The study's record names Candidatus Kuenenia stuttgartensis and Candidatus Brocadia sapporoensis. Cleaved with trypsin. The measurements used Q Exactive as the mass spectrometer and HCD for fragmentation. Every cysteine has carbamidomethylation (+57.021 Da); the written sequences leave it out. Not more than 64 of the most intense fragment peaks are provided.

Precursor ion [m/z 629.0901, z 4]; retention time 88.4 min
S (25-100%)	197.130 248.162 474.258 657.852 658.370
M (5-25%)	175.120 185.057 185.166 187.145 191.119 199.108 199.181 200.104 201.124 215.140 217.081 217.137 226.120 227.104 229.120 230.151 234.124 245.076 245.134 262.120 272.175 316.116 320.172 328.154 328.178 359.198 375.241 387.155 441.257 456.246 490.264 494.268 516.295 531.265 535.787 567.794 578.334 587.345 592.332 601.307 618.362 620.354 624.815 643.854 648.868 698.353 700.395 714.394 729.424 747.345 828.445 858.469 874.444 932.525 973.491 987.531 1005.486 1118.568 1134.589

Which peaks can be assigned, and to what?
  248.16 y2 +TK
  474.26 y4 +PE
  587.35 y5 +L
  658.37 y6 +A
  729.42 y7 +A
  858.47 y8 +E
  973.49 y9 +D
  320.17 b2 +RY
  516.30 b4 +PV
  874.44 b7 +KDD
  987.53 b8 +I
  494.27 b8++
  592.33 b10++ +PV
  657.85 b11++ +M
  714.39 b12++ +L
  828.45 b14++ +ID
  230.15 y2-H2O
  359.20 y3-H2O
  456.25 y4-H2O
  229.12 y4-NH3++
  197.13 internal-PV
  199.11 internal-PE-CO
  217.08 internal-DE-CO
  217.14 internal-ML-CO
  227.10 internal-PE
  245.08 internal-DE
  245.13 internal-ML
  316.12 internal-DEA
  328.15 internal-PET
  387.16 internal-DEAA
  441.26 internal-IPVM

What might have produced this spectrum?
RYPVKDDIPVMLIDEAALPETK (0.99)

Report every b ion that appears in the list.
b2, b4, b7, b8, b10, b11, b12 and b14.

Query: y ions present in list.
y2, y4, y5, y6, y7, y8 and y9.

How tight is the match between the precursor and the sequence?
Theory gives m/z 629.0885; the error is then +2.6 ppm.

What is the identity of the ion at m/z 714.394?
m/z 714.394 corresponds to b12++, i.e. the first 12 residues (RYPVKDDIPVML), charge 2+.